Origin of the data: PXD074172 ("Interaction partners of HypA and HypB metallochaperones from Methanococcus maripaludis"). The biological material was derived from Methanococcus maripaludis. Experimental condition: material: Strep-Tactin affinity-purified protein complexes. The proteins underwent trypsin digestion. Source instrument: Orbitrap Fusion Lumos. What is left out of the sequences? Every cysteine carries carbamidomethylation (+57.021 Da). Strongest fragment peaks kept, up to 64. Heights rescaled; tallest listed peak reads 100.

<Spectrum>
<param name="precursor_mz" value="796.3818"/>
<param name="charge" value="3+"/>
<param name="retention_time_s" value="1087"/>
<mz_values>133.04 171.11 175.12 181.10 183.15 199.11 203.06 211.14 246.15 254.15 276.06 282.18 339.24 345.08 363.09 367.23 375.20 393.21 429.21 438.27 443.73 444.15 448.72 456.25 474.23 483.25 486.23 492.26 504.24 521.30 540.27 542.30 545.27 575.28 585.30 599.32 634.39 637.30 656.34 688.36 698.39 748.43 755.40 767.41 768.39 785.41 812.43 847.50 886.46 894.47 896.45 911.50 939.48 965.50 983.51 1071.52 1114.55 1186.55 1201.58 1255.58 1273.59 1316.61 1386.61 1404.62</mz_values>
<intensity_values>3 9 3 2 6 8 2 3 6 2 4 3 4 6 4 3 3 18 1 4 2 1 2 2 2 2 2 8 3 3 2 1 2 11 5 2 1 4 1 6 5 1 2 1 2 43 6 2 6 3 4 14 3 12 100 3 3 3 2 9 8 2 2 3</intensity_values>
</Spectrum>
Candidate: VGPLAM(+15.99)LNVCDSMPTPLAEEAR
Match confidence: firm, 99%
Explained intensity: 94%
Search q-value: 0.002
Measured neutral mass: 2386.124 Da
Fragment annotation: 175.12 -> y1, 246.15 -> y2, 375.20 -> y3, 504.24 -> y4, 575.28 -> y5, 688.36 -> y6, 785.41 -> y7, 393.21 -> y7 2+, 886.46 -> y8, 443.73 -> y8 2+, 983.51 -> y9, 492.26 -> y9 2+, 1114.55 -> y10, 1201.58 -> y11, 1316.61 -> y12, 254.15 -> b3, 367.23 -> b4, 438.27 -> b5, 585.30 -> b6, 698.39 -> b7, 812.43 -> b8, 911.50 -> b9, 1071.52 -> b10, 1186.55 -> b11, 1273.59 -> b12, 1404.62 -> b13, 767.41 -> y7-H2O, 768.39 -> y7-NH3, 965.50 -> y9-H2O, 483.25 -> y9-H2O 2+, 521.30 -> b6-CH4SO, 634.39 -> b7-CH4SO, 748.43 -> b8-CH4SO, 847.50 -> b9-CH4SO, 894.47 -> b9-NH3, 1255.58 -> b12-H2O, 1386.61 -> b13-H2O, 339.24 -> a4, 171.11 -> internal PT-CO, 181.10 -> internal PT-H2O, 183.15 -> internal PL-CO, 199.11 -> internal PT, 203.06 -> internal DS, 211.14 -> internal PL, 276.06 -> internal CD, 282.18 -> internal PLA, 345.08 -> internal CDS-H2O, 363.09 -> internal CDS, 429.21 -> internal PLAM(+15.99), 474.23 -> internal M(+15.99)LNV, 540.27 -> internal PLAEE, 542.30 -> internal PLAM(+15.99)L, 656.34 -> internal PLAM(+15.99)LN, 133.04 -> imm C(cam)